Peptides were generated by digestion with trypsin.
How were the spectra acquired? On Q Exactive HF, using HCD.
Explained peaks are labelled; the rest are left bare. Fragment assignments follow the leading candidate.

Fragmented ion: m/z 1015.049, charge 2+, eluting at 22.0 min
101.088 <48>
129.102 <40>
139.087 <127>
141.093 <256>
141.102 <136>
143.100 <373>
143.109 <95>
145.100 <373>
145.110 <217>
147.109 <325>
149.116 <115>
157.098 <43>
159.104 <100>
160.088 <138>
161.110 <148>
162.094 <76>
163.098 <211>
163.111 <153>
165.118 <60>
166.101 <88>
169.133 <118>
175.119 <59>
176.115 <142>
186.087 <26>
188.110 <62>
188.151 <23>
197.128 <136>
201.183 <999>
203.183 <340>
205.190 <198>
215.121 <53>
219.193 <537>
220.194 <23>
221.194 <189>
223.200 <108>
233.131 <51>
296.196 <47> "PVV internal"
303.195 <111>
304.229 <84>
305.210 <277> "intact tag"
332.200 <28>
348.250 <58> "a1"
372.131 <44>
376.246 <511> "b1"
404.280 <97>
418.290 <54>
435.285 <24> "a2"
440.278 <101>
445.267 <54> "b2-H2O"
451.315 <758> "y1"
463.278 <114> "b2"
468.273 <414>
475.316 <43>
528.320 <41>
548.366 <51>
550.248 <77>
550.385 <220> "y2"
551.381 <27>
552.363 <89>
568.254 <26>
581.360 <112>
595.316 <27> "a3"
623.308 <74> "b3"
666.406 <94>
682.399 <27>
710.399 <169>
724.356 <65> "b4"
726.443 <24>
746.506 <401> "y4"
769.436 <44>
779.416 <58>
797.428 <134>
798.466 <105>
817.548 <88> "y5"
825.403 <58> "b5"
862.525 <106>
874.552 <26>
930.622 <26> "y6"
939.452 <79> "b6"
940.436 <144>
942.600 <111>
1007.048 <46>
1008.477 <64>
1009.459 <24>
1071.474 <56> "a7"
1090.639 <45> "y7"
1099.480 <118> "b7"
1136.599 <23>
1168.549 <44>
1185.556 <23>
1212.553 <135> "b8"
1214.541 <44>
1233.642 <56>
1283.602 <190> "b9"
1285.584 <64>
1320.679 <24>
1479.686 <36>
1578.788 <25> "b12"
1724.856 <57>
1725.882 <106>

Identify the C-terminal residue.
K, that is, lysine.

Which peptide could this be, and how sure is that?
1. [+304.2054]-ASC[+57.0215]TTNC[+57.0215]LAPVVK[+304.2054]	99%

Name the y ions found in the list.
y1, y2, y4, y5, y6 and y7.

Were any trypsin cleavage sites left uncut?
Count: 0.